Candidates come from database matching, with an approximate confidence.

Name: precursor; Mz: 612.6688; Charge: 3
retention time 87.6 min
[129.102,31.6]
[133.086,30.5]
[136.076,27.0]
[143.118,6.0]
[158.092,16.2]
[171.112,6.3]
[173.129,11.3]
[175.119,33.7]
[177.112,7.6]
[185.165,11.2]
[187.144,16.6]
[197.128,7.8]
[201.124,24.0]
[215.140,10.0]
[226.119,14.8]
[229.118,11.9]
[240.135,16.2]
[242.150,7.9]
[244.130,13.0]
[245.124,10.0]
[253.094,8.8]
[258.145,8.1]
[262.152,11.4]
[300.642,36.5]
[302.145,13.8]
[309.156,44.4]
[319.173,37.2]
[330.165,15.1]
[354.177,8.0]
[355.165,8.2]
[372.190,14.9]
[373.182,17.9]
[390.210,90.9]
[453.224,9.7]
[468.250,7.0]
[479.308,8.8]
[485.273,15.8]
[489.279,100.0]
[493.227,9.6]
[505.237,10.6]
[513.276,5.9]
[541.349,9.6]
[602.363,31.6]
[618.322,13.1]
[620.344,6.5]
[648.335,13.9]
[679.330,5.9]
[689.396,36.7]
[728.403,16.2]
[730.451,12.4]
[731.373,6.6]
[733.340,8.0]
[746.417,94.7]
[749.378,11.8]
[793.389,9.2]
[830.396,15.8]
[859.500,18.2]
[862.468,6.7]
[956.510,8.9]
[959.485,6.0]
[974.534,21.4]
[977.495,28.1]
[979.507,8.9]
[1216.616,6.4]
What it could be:
1. DKQLYTLDLGSLVAGSR - near certain
Mods: none
Formula: C80H134N22O27
Mass error: +3.1 ppm
Cleavages seen: 15 of 16
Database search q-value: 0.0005
From protein: ATP-dependent Clp protease ATP-binding subunit ClpC1 (clpC1, A0R574)
Location: 244-260
Labelled peaks: 136.076 = imm. Y, 143.118 = internal LG-CO, 158.092 = y1-NH3, 171.112 = internal LG, 173.129 = internal SL-CO, 175.119 = y1, 187.144 = internal TL-CO, 197.128 = internal TL-H2O, 201.124 = internal SL, 215.140 = internal TL, 226.119 = b2-H2O, 229.118 = internal LD, 240.135 = internal LGS-H2O, 242.150 = internal QL, 244.130 = b2, 245.124 = y2-NH3, 258.145 = internal LGS, 262.152 = y2, 302.145 = y3-NH3, 319.173 = y3, 330.165 = internal TLD, 354.177 = b3-H2O, 355.165 = b3-NH3, 372.190 = b3, 373.182 = y4-NH3, 390.210 = y4, 468.250 = b4-NH3, 485.273 = b4, 489.279 = y5, 493.227 = internal YTLD, 602.363 = y6, 620.344 = a5, 648.335 = b5, 689.396 = y7, 728.403 = y8-H2O, 731.373 = b6-H2O, 746.417 = y8, 749.378 = b6, 859.500 = y9, 862.468 = b7, 956.510 = y10-H2O, 959.485 = b8-H2O, 974.534 = y10, 977.495 = b8, 1216.616 = b11-H2O

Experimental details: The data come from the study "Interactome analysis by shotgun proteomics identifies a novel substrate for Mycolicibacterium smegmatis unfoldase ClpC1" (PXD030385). The biological source of the sample is Mycolicibacterium smegmatis MC2 155. Experimental condition: strain: MC2155; treatment: anti-FLAG co-immunoprecipitation. The proteins underwent trypsin digestion. The instrument was Q Exactive.